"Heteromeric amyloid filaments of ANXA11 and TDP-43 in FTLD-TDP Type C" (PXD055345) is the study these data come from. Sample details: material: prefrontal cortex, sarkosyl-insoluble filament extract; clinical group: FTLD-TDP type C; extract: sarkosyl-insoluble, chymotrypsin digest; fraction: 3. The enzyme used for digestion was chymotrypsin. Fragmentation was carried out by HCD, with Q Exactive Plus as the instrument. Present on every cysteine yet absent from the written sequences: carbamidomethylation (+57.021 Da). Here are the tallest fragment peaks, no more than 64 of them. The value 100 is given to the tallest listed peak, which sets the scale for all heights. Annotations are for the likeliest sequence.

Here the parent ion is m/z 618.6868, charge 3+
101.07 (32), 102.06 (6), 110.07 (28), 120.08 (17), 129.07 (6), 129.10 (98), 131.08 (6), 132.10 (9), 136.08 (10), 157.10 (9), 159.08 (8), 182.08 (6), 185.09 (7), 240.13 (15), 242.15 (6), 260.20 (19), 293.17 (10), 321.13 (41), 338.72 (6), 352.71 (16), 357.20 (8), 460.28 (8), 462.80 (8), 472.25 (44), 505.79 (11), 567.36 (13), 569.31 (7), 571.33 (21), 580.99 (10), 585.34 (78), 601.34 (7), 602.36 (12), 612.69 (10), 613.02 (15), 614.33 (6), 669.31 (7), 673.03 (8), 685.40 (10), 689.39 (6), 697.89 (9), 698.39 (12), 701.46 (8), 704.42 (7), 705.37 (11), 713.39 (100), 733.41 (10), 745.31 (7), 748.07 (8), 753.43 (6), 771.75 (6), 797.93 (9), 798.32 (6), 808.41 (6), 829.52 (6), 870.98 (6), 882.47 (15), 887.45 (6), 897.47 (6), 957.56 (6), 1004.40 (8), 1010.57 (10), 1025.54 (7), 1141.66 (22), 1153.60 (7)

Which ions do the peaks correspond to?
{"101.07": "Imm-Q", "102.06": "a1", "132.10": "y1", "157.10": "internal-PS-CO", "185.09": "internal-PS", "242.15": "internal-LQ", "260.20": "y2", "293.17": "b5²⁺", "357.20": "b6²⁺", "460.28": "y4", "472.25": "b4", "569.31": "internal-PSQQK", "571.33": "y10²⁺", "585.34": "b5", "612.69": "p-H2O³⁺", "613.02": "p-NH3³⁺", "685.40": "a6", "697.89": "b12²⁺", "698.39": "b12²⁺ M+1", "701.46": "y6", "713.39": "b6", "733.41": "b13²⁺", "797.93": "b14²⁺", "829.52": "y7", "897.47": "b8", "1025.54": "b9", "1141.66": "y10", "1153.60": "b10"}

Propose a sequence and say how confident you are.
(+42.01)-SRSVLQPSQQKLAEKL
Match confidence: very high, 99%

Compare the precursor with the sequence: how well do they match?
The error is +0.8 ppm, given a calculated m/z of 618.6863.

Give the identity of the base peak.
mz=713.39; ion=b6; description=the first 6 residues (SRSVLQ), charge 1+

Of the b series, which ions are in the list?
b4, b5, b6, b8, b9, b10, b12, b13 and b14.